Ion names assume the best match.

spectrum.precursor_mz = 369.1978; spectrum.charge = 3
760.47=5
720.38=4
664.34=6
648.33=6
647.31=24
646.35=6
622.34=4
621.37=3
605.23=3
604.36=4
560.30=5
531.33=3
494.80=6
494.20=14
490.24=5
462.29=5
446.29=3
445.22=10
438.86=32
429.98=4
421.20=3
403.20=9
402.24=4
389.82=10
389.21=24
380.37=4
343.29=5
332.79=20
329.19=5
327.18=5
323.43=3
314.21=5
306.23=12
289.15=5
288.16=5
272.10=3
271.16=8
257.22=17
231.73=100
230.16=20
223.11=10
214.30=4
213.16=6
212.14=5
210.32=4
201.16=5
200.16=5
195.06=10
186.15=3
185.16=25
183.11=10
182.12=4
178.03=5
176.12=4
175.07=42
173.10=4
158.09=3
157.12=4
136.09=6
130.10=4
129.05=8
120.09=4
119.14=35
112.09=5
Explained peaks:
y(1) 175.07
y(3) 462.29
y(3)++ 231.73
y(5) 664.34
y(5)++ 332.79
y(6)++ 389.21
y(7)++ 438.86
b(2) 230.16
b(3) 329.19
y(3)-NH3 445.22
y(5)-NH3 647.31
b(2)-H2O 212.14
y(3)-NH3 isotope 446.29
y(5)-NH3 isotope 648.33
Possible identities: {"TQVISDMRR": "99%"}
Monoisotopic mass: 1104.5710 Da
Mass error: +0.5 ppm
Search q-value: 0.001
Protein: Aspartate--tRNA(Asp/Asn) ligase (aspS, A0A7Y7QU94)
Location: 146-154
Residues whose order the peaks leave open: T1-Q2, S5-D6, M7-R8

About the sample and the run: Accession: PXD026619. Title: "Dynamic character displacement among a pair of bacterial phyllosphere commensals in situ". The study's record names Rhizobium sp. Leaf68 and Sphingomonas sp. Leaf257. Digestion was done with trypsin. Acquisition: HCD on Orbitrap Fusion. Fragment tolerance: 0.5 m/z.